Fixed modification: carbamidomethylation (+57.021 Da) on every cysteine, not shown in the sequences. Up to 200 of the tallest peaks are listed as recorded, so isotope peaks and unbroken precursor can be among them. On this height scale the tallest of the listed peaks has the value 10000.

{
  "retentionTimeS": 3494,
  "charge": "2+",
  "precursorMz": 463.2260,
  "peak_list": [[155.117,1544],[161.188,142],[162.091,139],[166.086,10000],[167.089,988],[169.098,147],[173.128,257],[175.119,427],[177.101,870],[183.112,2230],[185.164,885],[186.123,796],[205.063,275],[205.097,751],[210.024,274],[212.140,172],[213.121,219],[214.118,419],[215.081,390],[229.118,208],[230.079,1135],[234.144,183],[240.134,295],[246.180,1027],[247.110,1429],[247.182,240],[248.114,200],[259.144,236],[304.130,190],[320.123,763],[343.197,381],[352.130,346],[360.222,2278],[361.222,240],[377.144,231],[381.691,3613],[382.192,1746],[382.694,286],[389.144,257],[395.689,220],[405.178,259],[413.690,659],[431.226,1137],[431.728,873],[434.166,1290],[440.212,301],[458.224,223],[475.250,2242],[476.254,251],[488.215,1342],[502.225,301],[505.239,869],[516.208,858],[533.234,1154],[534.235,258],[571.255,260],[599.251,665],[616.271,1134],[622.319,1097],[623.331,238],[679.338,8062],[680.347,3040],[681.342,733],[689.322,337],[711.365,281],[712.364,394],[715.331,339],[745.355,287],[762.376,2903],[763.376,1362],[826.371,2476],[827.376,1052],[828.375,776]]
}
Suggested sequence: VM(+15.99)GFDNVK
Posterior probability: 0.99
Formula: C40H64N10O13S; Calculated monoisotopic mass: 924.4375 Da; Error: -0.1 ppm; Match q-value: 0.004; Order not shown by the fragments: V7-K8
Explained peaks:
y2 246.180
y3 360.222
y4 475.250
y5 622.319
y6 679.338
y7 826.371
y7++ 413.690
b2 247.110
b3 304.130
y3-NH3 343.197
y4-NH3 458.224
y7-CH4SO 762.376
y7-CH4SO++ 381.691
y7-NH3++ 405.178
b2-CH4SO 183.112
b3-CH4SO 240.134
b5-CH4SO 502.225
b6-CH4SO 616.271
precursor-CH4SO++ 431.226
int(GFD) 320.123
int(M(+15.99)GF) 352.130
int(FDN) 377.144
int(GFDN) 434.166
y2 isotope 247.182
b2 isotope 248.114
y3 isotope 361.222
y7-CH4SO++ isotope 382.192
y7-CH4SO++ 2nd isotope 382.694
precursor-CH4SO++ isotope 431.728
y4 isotope 476.254
y6 isotope 680.347
y7-CH4SO isotope 763.376
y7 isotope 827.376
y7 2nd isotope 828.375

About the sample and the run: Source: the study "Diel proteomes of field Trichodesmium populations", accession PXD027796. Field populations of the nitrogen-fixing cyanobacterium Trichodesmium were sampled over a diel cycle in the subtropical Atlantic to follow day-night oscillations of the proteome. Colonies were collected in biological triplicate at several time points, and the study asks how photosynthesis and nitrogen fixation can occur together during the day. Sample details: organism: Trichodesmium; material: colonies of mixed morphology; setting: open ocean surface, subtropical Atlantic; extract: SDS protein extract, tryptic digest. Proteolysis was carried out with trypsin. MS/MS acquired on Q Exactive HF.